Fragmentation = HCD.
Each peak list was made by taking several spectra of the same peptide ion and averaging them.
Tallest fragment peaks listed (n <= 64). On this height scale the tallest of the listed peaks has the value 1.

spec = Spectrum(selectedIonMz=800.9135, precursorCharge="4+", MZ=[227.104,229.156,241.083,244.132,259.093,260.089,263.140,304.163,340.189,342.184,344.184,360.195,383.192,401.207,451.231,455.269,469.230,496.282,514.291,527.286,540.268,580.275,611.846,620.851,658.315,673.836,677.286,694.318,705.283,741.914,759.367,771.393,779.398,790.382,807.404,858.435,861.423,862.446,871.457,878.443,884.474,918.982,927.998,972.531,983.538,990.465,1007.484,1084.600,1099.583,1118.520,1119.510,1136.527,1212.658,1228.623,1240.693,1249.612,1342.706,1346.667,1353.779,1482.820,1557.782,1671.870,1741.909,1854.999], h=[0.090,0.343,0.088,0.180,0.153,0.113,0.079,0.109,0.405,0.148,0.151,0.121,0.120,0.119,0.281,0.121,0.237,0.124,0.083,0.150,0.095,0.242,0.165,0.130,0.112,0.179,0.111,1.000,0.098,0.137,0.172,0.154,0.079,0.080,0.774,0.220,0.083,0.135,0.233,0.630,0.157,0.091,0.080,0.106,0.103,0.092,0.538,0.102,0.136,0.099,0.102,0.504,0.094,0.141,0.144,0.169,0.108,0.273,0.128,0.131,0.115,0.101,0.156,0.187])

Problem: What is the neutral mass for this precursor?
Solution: 3199.625 Da, found by subtracting 1.00728 from the m/z and multiplying the difference by 4.

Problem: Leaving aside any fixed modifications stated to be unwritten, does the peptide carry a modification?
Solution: No.

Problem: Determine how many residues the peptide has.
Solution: Peptide length = 28 residues.

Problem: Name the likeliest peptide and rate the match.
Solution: {"ALSELEQIVTRLESGDLPLEEALNEFER": "99%"}

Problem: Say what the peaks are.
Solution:
m/z 241.083: internal EE-H2O
m/z 259.093: internal EE
m/z 260.089: internal SGD
m/z 304.163: y2
m/z 340.189: internal PLE
m/z 383.192: b4-H2O
m/z 401.207: b4
m/z 451.231: y3
m/z 469.230: internal PLEE
m/z 496.282: b5-H2O
m/z 514.291: b5
m/z 540.268: internal PLEEA
m/z 580.275: y4
m/z 611.846: b11-H2O++
m/z 620.851: b11++
m/z 673.836: y11++
m/z 677.286: y5-NH3
m/z 694.318: y5
m/z 741.914: b13++
m/z 771.393: b7
m/z 790.382: y6-NH3
m/z 807.404: y6
m/z 861.423: y7-NH3
m/z 862.446: b16-H2O++
m/z 871.457: b16++
m/z 878.443: y7
m/z 884.474: b8
m/z 927.998: b17++
m/z 983.538: b9
m/z 990.465: y8-NH3
m/z 1007.484: y8
m/z 1084.600: b10
m/z 1118.520: y9-H2O
m/z 1119.510: y9-NH3
m/z 1136.527: y9
m/z 1240.693: b11
m/z 1249.612: y10
m/z 1346.667: y11
m/z 1353.779: b12
m/z 1482.820: b13
m/z 1741.909: b16
m/z 1854.999: b17

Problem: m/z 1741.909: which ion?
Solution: Ion: b16. m/z: 1741.909. Corresponds to the first 16 residues (ALSELEQIVTRLESGD), charge 1+.